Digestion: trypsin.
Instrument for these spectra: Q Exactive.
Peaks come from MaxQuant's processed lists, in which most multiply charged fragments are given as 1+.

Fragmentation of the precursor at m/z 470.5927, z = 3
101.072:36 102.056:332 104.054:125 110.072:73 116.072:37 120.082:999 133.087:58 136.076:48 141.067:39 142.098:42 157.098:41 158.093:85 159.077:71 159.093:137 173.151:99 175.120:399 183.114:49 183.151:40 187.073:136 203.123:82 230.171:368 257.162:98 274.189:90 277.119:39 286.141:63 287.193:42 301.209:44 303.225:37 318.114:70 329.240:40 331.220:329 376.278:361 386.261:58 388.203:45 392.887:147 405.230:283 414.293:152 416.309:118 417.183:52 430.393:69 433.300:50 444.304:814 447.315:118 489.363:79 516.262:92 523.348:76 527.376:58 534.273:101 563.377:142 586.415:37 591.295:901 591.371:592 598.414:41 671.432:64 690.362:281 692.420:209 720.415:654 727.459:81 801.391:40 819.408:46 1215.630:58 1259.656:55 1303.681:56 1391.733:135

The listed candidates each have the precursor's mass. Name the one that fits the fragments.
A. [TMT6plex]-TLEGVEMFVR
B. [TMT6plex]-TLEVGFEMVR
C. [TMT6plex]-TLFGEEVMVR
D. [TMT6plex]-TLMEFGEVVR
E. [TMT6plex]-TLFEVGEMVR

Option E.

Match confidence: 0.99
Peaks accounted for: imm(F) 120.082, y5 591.295, b2 444.304, b4 720.415, b3 591.371, y1 175.120, intact tag 230.171, imm(E) 102.056, b1 331.220, y3 405.230, y6 690.362, a4 692.420, a3 563.377, int(GE) 187.073, imm(M) 104.054, a2 416.309, y4 534.273, y2-NH3 257.162, y4-H2O 516.262, y2 274.189, y1-NH3 158.093, int(GE-CO) 159.077, int(GEM) 318.114, int(EVG) 286.141, int(VGEM) 417.183, y7 819.408, y3-NH3 388.203, int(VG) 157.098, y7-H2O 801.391, int(FE) 277.119, a1 303.225